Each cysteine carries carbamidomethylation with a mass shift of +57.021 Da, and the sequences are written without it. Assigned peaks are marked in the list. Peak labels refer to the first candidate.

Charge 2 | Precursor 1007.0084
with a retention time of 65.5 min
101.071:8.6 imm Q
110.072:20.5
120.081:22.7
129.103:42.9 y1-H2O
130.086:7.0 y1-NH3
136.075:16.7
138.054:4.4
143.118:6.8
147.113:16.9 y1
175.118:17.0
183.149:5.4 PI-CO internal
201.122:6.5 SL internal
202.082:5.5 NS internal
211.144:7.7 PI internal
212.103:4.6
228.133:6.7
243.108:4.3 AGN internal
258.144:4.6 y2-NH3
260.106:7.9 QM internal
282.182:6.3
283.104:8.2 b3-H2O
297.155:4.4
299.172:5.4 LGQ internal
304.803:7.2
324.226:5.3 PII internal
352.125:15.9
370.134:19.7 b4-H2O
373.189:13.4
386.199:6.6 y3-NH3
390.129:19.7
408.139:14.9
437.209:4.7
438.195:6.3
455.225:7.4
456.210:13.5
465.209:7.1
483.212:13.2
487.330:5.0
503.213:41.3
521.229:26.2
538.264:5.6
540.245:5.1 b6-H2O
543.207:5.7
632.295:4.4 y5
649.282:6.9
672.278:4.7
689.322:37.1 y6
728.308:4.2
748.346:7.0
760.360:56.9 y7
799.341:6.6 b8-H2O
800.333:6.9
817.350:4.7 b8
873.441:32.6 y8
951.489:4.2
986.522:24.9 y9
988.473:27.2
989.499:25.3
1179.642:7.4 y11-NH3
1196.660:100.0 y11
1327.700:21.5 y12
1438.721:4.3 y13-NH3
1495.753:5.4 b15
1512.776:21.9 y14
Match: EGNSLGQMPIIIAGNDQQK
Assignment confidence: 0.99
Molecular formula: C84H141N25O30S | Calculated mass: 2011.9997 Da | Precursor error: +1.3 ppm | Taxon: Homo sapiens | Neutral mass: 2012.002 Da | Order not shown by the fragments: E1-L5, G6-Q7, P9-I10, D16-Q18

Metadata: Taxon: Homo sapiens. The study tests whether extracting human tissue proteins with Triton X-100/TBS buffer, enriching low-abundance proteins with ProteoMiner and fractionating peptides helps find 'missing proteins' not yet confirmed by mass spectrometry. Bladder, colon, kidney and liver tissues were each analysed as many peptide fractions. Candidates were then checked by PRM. Sample details: material: liver tissue; method: LC-MS/MS, Q Exactive HF. The spectra were recorded with HCD fragmentation.